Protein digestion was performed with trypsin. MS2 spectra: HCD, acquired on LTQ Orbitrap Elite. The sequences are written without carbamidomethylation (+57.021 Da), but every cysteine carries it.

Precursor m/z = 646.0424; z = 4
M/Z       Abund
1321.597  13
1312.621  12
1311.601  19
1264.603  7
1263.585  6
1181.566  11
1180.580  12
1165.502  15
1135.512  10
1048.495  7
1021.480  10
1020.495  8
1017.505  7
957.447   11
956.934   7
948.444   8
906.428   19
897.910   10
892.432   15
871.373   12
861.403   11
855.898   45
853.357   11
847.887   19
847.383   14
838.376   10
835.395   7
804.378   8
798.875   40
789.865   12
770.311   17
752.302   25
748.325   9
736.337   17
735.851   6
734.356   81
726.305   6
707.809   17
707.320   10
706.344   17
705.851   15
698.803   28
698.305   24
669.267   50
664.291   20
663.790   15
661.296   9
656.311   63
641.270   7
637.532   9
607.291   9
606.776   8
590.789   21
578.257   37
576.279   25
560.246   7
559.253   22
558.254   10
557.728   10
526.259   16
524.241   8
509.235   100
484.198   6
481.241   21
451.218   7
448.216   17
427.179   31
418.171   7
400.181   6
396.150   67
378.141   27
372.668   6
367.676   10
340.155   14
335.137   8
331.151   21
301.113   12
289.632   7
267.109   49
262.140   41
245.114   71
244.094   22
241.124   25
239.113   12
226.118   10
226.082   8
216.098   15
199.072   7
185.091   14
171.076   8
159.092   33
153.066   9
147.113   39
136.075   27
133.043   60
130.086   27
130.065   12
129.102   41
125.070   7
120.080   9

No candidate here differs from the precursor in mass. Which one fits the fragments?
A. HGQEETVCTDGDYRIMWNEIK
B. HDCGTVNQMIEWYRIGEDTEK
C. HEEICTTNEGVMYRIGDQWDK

Answer: C
Matched b and y ions per candidate: 1 for A, 2 for B and 25 for C.

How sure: 0.99
Labelled peaks:
147.113 → y1+
262.140 → y2+
448.216 → y3+
576.279 → y4+
748.325 → y6+
861.403 → y7+
1017.505 → y8+
1180.580 → y9+
590.789 → y9++
1311.601 → y10+
656.311 → y10++
705.851 → y11++
734.356 → y12++
798.875 → y13++
855.898 → y14++
906.428 → y15++
956.934 → y16++
267.109 → b2+
396.150 → b3+
509.235 → b4+
669.267 → b5+
335.137 → b5++
770.311 → b6+
871.373 → b7+
557.728 → b9++
129.102 → y1-H2O+
130.086 → y1-NH3+
245.114 → y2-NH3+
216.098 → y3-NH3++
559.253 → y4-NH3+
789.865 → y13-H2O++
847.383 → y14-NH3++
897.910 → y15-NH3++
948.444 → y16-NH3++
378.141 → b3-H2O+
752.302 → b6-H2O+
853.357 → b7-H2O+
427.179 → b7-H2O++
484.198 → b8-H2O++
239.113 → a2+
481.241 → a4+
641.270 → a5+
226.082 → internal NE-H2O
244.094 → internal NE
301.113 → internal NEG
400.181 → internal NEGV
133.043 → imm C(cam)
136.075 → imm Y
159.092 → imm W
847.887 → y14-NH3++ M+1